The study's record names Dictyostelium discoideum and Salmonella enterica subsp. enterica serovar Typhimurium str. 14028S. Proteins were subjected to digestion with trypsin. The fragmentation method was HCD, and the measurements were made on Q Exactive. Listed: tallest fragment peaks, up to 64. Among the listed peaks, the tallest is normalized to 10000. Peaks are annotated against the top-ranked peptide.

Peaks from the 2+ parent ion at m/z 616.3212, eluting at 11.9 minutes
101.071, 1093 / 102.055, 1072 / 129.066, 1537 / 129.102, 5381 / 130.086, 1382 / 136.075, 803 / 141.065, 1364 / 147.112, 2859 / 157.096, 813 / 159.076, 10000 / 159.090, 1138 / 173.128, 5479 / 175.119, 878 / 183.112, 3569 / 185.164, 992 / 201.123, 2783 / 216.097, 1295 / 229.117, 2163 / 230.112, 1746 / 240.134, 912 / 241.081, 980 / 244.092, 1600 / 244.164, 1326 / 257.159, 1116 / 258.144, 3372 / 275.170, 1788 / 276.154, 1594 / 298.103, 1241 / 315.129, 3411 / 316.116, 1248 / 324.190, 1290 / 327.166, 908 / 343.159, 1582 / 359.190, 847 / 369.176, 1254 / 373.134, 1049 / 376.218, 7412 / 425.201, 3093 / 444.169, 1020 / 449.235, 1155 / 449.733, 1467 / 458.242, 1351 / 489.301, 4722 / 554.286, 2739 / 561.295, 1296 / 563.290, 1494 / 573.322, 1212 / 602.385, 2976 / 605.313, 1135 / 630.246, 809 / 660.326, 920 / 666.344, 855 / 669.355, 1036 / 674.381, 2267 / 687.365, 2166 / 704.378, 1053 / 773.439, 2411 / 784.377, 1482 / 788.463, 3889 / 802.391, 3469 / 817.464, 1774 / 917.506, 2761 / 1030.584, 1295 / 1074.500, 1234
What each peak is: [(147.11, "y1"), (275.17, "y2"), (376.22, "y3"), (489.30, "y4"), (602.39, "y5"), (788.46, "y6"), (917.51, "y7"), (129.07, "b2"), (315.13, "b3"), (444.17, "b4"), (630.25, "b5"), (129.10, "y1-H2O"), (130.09, "y1-NH3"), (257.16, "y2-H2O"), (258.14, "y2-NH3"), (359.19, "y3-NH3"), (101.07, "a2"), (373.13, "int GE(cam)E"), (102.06, "imm(E)"), (159.09, "imm(W)")]
What it could be:
  AGE(cam)EWIITQK, tentative
  (cam)-AGEEWIITQK, speculative
These differ only in where the modification sits.